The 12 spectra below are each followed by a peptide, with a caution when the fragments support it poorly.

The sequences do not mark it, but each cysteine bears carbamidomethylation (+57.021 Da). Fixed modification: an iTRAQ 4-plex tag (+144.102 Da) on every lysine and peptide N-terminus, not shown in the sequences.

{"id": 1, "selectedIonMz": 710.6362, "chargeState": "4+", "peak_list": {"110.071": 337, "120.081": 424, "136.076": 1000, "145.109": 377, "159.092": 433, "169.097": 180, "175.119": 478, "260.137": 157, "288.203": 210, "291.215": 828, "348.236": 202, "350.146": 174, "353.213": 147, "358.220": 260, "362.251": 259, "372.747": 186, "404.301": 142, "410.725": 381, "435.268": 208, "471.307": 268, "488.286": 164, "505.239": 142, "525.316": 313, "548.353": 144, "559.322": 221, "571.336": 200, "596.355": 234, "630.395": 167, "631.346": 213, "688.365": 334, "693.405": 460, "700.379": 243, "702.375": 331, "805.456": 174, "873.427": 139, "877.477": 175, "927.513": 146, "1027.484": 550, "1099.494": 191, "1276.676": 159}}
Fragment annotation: 136.08 (Y immonium), 145.11 (tag ion), 291.22 (y1+), 362.25 (y2+), 488.29 (b3+), 525.32 (y3+), 559.32 (b4+), 596.36 (y4+), 688.37 (b5+), 693.41 (y5+), 877.48 (b15++)
Putative peptide: TELAEPIAIRPTSETVMYPAYAK (prob. 0.90)
Chemical formula: C123[13C]6H207N29[15N]2O38S; Error: +2.7 ppm; Protein: Bifunctional glutamate/proline--tRNA ligase (Eprs1, Q8CGC7); Order taken from the database: T1-L3, P6-T15, V16-Y18

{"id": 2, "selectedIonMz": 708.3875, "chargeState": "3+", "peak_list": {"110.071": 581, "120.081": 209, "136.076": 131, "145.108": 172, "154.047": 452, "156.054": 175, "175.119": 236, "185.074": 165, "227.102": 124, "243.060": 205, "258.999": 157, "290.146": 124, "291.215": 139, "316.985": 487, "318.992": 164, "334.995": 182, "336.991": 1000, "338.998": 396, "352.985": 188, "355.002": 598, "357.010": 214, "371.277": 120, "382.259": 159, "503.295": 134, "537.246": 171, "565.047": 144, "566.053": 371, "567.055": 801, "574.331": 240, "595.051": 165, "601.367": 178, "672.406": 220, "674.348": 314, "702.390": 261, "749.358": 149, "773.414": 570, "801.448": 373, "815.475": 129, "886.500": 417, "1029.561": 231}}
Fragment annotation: 110.07 (H immonium), 145.11 (tag ion), 290.15 (y2+), 371.28 (b2+), 601.37 (b4+), 672.41 (b5+), 674.35 (y6+), 702.39 (prec-H2O+++), 773.41 (y7+), 801.45 (b6+), 886.50 (y8+), 1029.56 (b8+)
Putative peptide: ILTEAEIDAHLVALAERD (prob. 0.99)
Chemical formula: C90[13C]3H155N24[15N]O31; Error: +0.7 ppm; Protein: Proteasome subunit alpha type-6 (Psma6, Q9QUM9); Order taken from the database: I1-L2, T3-E4, I7-D8, A9-H10, A13-E16, R17-D18

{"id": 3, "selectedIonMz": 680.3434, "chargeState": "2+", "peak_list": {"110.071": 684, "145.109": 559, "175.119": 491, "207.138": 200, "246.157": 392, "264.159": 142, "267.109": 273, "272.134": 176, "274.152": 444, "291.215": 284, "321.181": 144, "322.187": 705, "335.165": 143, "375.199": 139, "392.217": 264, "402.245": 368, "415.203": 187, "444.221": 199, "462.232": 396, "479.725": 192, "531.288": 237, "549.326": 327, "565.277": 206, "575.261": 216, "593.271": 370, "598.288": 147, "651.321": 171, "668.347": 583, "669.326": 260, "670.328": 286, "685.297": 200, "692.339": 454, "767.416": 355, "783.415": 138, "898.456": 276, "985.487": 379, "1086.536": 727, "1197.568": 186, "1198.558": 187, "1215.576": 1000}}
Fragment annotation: 110.07 (H immonium), 145.11 (tag ion), 175.12 (y1+), 246.16 (a1+), 267.11 (internal-HE), 272.13 (y2-NH3+), 274.15 (b1+), 375.20 (b2+), 402.25 (y3+), 415.20 (b6++), 444.22 (b3-H2O+), 462.23 (b3+), 479.73 (b7++), 531.29 (y4+), 565.28 (a4+), 575.26 (b4-H2O+), 593.27 (b4+), 651.32 (y5-NH3+), 668.35 (y5+), 692.34 (b5+), 767.42 (y6+), 898.46 (y7+), 985.49 (y8+), 1086.54 (y9+)
Putative peptide: ETSMVHELNR (prob. 0.99)
Chemical formula: C53[13C]3H94N17[15N]O19S; Error: -0.9 ppm; Protein: Protein transport protein Sec61 subunit alpha isoform 1 (Sec61a1, P61620); Order taken from the database: L8-N9

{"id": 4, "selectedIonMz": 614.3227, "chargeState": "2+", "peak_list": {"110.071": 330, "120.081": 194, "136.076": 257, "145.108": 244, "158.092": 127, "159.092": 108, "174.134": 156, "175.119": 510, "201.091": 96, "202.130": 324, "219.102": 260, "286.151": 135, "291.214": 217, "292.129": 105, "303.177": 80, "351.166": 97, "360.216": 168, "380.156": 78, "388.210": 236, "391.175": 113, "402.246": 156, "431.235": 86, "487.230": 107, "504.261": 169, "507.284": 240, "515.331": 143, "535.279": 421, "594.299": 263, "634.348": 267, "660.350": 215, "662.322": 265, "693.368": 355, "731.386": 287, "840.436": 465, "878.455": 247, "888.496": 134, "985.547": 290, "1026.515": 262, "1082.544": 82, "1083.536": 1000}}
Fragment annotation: 120.08 (F immonium), 136.08 (Y immonium), 145.11 (tag ion), 158.09 (y1-NH3+), 159.09 (W immonium), 174.13 (a1+), 175.12 (y1+), 202.13 (b1+), 286.15 (y2-NH3+), 292.13 (internal-YQ), 303.18 (y2+), 360.22 (a2+), 388.21 (b2+), 431.24 (y3+), 507.28 (a3+), 535.28 (b3+), 594.30 (y4+), 634.35 (b4+), 693.37 (y5+), 840.44 (y6+), 1026.52 (y7+)
Putative peptide: GWFVYQQR (prob. 0.99)
Chemical formula: C56[13C]3H82N15[15N]O13; Error: -0.8 ppm; Protein: Insulin-degrading enzyme (Ide, Q9JHR7); Order taken from the database: none

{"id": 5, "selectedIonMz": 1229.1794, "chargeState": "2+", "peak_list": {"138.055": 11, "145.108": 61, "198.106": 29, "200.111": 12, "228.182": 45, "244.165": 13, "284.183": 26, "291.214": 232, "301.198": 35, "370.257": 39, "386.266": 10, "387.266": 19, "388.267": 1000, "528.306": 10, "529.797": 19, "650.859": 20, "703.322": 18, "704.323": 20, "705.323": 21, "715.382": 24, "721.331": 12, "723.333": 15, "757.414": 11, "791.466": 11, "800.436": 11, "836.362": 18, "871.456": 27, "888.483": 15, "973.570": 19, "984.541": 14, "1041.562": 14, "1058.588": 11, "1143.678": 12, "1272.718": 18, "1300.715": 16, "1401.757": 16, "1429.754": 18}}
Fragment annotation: 145.11 (tag ion), 291.21 (y1+), 370.26 (y2-H2O+), 388.27 (y2+), 528.31 (b3-NH3+), 650.86 (b10++), 715.38 (b11++), 757.41 (b5-NH3+), 800.44 (b13++), 871.46 (b6-NH3+), 888.48 (b6+), 984.54 (b7-NH3+), 1041.56 (b8-NH3+), 1058.59 (b8+), 1272.72 (a10+), 1300.72 (b10+), 1401.76 (a11+), 1429.75 (b11+)
Putative peptide: RPFTQNLGLEELGIELDPK (prob. 0.90)
Chemical formula: C105[13C]6H181N27[15N]2O33; Error: -3.1 ppm; Protein: Dihydrolipoyl dehydrogenase, mitochondrial (Dld, O08749); Order taken from the database: R1-N6, L7-G8, L9-E10, L12-G13, I14-D17

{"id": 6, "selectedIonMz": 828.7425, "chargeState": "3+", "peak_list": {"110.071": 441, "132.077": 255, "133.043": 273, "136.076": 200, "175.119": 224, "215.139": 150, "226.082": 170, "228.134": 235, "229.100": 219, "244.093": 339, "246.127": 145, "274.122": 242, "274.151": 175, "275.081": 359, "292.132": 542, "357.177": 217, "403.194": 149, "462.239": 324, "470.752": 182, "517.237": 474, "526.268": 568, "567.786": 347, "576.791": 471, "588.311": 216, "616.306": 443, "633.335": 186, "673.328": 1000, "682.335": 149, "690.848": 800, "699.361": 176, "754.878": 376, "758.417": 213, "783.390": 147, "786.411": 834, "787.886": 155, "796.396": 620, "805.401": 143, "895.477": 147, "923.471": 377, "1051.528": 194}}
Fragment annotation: 110.07 (H immonium), 133.04 (C(cam) immonium), 215.14 (internal-TL), 226.08 (internal-EN-H2O), 228.13 (internal-LN), 244.09 (internal-EN), 274.12 (y2-H2O+), 274.15 (b1+), 275.08 (internal-NC), 292.13 (y2+), 357.18 (internal-LDQ), 403.19 (b2+), 462.24 (b7++), 517.24 (b3+), 526.27 (b8++), 567.79 (b9-H2O++), 576.79 (b9++), 588.31 (a4+), 616.31 (b4+), 633.34 (b10++), 673.33 (b5+), 682.34 (b11-NH3++), 690.85 (b11++), 754.88 (b12++), 758.42 (a6+), 786.41 (b6+), 796.40 (b13-H2O++), 805.40 (b13++), 895.48 (a7+), 923.47 (b7+), 1051.53 (b8+)
Putative peptide: EENVGLHQTLDQTLNELNCI (prob. 0.99)
Chemical formula: C101[13C]3H170N29[15N]O38S; Error: -1.1 ppm; Protein: Tropomyosin alpha-4 chain (Tpm4, Q6IRU2); Order taken from the database: L14-N18, C19-I20

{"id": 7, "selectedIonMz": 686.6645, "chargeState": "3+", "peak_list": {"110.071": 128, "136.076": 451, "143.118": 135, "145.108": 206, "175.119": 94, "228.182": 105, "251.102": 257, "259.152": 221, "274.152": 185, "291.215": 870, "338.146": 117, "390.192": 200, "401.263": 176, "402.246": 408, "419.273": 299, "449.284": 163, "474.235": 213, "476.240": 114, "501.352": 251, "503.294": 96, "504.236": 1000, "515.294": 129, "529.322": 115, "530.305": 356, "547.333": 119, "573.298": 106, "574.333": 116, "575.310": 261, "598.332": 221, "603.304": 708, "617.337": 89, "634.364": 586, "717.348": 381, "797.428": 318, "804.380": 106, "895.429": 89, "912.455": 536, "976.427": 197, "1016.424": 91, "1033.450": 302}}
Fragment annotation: 136.08 (Y immonium), 145.11 (tag ion), 251.10 (internal-YS), 259.15 (b1+), 291.22 (y1+), 390.19 (b2+), 401.26 (y2-H2O+), 402.25 (y2-NH3+), 419.27 (y2+), 476.24 (a3+), 504.24 (b3+), 529.32 (y3-H2O+), 530.31 (y3-NH3+), 547.33 (y3+), 575.31 (a4+), 603.30 (b4+), 617.34 (y4-NH3+), 634.36 (y4+), 717.35 (b5+), 797.43 (y5+), 804.38 (b6+), 895.43 (y6-NH3+), 912.46 (y6+), 976.43 (b8+), 1016.42 (b9-NH3+), 1033.45 (b9+)
Putative peptide: NMNVNSGDGIDYSQQK (prob. 0.99)
Chemical formula: C79[13C]6H136N24[15N]2O31S; Error: -0.5 ppm; Protein: Parkin coregulated gene protein homolog (Pacrg, Q9DAK2); Order taken from the database: G7-D8

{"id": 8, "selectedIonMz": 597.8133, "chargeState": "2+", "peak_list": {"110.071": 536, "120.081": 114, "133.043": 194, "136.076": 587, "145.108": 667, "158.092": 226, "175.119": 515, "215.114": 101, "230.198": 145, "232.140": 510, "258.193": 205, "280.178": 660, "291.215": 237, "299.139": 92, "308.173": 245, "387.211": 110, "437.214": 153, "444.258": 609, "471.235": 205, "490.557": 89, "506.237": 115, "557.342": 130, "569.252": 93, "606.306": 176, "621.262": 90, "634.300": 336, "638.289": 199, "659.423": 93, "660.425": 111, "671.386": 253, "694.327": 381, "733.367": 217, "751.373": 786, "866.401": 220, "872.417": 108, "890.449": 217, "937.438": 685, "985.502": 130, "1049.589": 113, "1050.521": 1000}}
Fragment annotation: 136.08 (Y immonium), 145.11 (tag ion), 158.09 (y1-NH3+), 175.12 (y1+), 215.11 (y2-NH3+), 230.20 (a1+), 232.14 (y2+), 258.19 (b1+), 444.26 (b3+), 506.24 (y4-H2O+), 557.34 (b4+), 621.26 (y5-NH3+), 638.29 (y5+), 671.39 (b5+), 733.37 (y6-H2O+), 751.37 (y6+), 866.40 (y7+), 937.44 (y8+)
Putative peptide: LADINYEGR (prob. 0.99)
Chemical formula: C49[13C]3H83N14[15N]O17; Error: -3.5 ppm; Protein: Nuclear pore complex protein Nup98-Nup96 (Nup98, Q6PFD9); Order taken from the database: Y6-E7

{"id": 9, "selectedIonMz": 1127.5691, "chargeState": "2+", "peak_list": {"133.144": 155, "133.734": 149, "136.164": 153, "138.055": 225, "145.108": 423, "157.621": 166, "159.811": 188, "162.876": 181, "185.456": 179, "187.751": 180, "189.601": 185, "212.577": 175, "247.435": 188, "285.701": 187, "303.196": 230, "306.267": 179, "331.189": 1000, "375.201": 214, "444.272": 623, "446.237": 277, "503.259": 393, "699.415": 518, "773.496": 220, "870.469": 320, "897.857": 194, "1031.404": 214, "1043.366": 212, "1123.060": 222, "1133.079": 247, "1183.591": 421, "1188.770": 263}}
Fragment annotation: 145.11 (tag ion), 303.20 (a1+), 331.19 (b1+), 444.27 (b2+), 699.42 (y7+), 1183.59 (y11+)
Putative peptide: WIVPGGGMEPEEEPSVAAVR (prob. 0.60)

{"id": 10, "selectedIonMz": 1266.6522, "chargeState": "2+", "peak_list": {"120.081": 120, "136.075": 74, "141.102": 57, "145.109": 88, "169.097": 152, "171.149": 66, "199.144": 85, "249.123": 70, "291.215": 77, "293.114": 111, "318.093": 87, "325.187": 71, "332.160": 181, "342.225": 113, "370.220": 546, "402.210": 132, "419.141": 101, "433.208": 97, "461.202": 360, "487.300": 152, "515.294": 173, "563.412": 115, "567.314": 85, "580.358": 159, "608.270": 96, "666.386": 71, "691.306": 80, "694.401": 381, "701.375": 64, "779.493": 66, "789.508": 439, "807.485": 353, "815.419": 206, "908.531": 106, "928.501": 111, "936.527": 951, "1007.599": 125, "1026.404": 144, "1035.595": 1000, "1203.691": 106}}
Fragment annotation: 120.08 (F immonium), 136.08 (Y immonium), 141.10 (internal-PA-CO), 145.11 (tag ion), 169.10 (internal-PA), 171.15 (internal-VV-CO), 199.14 (internal-VV), 249.12 (internal-FT), 293.11 (internal-YE), 318.09 (internal-SDD), 325.19 (internal-PLN), 332.16 (internal-PAY), 342.23 (a3+), 370.22 (b3+), 419.14 (internal-TSDD), 461.20 (internal-PAYE), 567.31 (internal-PLNLE), 580.36 (b5+), 608.27 (internal-PAYEF), 666.39 (internal-PLNLEV), 694.40 (b6+), 779.49 (a7+), 807.49 (b7+), 908.53 (a8+), 936.53 (b8+), 1007.60 (a9+), 1035.60 (b9+), 1203.69 (b11+)
Putative peptide: GPAPLNLEVPAYEFTSDDVVVVG (prob. 0.90)
Chemical formula: C113[13C]3H178N25[15N]O37; Error: -0.7 ppm; Protein: Cytochrome b-c1 complex subunit Rieske, mitochondrial (Uqcrfs1, Q9CR68); Order taken from the database: G1-A3, P4-L5, P10-A11, Y12-G23

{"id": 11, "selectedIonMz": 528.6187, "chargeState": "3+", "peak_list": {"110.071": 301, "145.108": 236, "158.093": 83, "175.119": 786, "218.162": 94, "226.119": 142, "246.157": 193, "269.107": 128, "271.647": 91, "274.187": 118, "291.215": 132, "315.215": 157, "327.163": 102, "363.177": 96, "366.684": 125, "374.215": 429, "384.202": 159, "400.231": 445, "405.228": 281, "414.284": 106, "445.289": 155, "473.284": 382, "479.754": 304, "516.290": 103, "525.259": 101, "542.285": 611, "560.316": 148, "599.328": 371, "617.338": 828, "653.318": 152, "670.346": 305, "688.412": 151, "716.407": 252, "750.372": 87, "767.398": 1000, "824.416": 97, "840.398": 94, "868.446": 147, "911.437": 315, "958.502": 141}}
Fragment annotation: 110.07 (H immonium), 145.11 (tag ion), 158.09 (y1-NH3+), 175.12 (y1+), 218.16 (a1+), 226.12 (internal-PQ), 246.16 (b1+), 269.11 (internal-HM), 271.65 (y4++), 274.19 (y2+), 327.16 (y5-NH3++), 363.18 (internal-PQH), 374.22 (b2+), 384.20 (y6++), 405.23 (y3+), 445.29 (a3+), 473.28 (b3+), 525.26 (y4-NH3+), 542.29 (y4+), 560.32 (b4+), 599.33 (b5-H2O+), 617.34 (b5+), 653.32 (y5-NH3+), 670.35 (y5+), 688.41 (a6+), 716.41 (b6+), 750.37 (y6-NH3+), 767.40 (y6+), 868.45 (y7+)
Putative peptide: TQVSGVTPQHMVR (prob. 0.99)
Chemical formula: C64[13C]3H114N21[15N]O20S; Error: -1.8 ppm; Protein: Interferon-stimulated gene 20 kDa protein (Isg20, Q9JL16); Order taken from the database: none

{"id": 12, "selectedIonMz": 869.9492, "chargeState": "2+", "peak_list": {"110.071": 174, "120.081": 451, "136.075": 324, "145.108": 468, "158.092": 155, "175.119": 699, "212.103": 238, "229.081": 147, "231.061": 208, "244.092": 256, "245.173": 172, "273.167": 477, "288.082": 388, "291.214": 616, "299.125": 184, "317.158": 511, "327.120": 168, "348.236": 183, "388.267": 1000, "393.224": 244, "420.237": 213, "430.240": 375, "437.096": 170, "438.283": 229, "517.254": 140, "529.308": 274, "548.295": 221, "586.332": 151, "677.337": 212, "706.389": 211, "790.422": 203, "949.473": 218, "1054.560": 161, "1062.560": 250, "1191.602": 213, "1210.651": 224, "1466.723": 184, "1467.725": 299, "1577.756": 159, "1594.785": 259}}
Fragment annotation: 120.08 (F immonium), 145.11 (tag ion), 158.09 (y1-NH3+), 175.12 (y1+), 245.17 (a1+), 273.17 (b1+), 393.22 (y3+), 420.24 (b2+), 548.30 (b3+), 677.34 (b4+), 706.39 (y6+), 790.42 (b5+), 949.47 (y8+), 1062.56 (y9+), 1191.60 (y10+), 1466.72 (y12+), 1467.73 (y12+ M+1)
Putative peptide: QFQELNELAEFAR (prob. 0.99)
Chemical formula: C75[13C]3H119N20[15N]O24; Error: +1.8 ppm; Protein: Calcium release-activated calcium channel protein 1 (Orai1, Q8BWG9); Order taken from the database: N6-E7, L8-E10, F11-A12

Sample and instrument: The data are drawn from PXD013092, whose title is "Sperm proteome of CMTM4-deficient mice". The sample comes from Mus musculus. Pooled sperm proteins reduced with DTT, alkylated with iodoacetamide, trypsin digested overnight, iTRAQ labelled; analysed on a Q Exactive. Experimental condition: material: sperm; itraq mix: Cmtm4 knockout and wild type. Enzymatic digestion was performed using trypsin. The instrument used was Q Exactive.